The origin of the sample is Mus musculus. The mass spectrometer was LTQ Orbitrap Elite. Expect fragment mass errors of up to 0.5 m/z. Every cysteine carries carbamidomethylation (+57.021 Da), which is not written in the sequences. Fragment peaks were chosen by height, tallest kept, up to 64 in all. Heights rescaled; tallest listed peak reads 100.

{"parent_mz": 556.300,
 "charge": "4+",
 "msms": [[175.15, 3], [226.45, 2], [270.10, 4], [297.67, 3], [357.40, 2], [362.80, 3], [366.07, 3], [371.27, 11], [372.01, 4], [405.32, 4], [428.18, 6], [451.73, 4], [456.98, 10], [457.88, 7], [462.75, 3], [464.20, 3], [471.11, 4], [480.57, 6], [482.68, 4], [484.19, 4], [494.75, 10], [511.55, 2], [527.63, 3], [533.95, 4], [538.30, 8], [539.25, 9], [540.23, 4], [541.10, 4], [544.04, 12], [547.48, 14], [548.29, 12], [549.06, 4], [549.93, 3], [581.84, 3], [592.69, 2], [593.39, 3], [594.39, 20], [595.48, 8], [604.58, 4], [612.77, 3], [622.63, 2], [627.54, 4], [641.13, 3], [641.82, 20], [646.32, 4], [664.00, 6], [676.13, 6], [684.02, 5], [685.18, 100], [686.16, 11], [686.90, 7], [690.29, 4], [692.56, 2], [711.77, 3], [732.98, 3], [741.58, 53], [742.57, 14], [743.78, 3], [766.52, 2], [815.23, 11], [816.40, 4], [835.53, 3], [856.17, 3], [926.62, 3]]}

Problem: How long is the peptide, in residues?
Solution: It has 18 residues.

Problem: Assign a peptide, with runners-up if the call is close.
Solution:
1) RLPLNFLSGEKFKECLDR - 0.99

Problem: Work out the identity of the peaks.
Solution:
175.15,y1
371.27,b6++
456.98,y11+++
480.57,b4
494.75,y12+++
544.04,y13+++
594.39,b5
595.48,b5 13C
641.82,y10++
685.18,y11++
741.58,b6 or y12++
815.23,y13++

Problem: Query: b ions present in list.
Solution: b4, b5 and b6.

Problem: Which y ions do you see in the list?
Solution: y1, y10, y11, y12 and y13.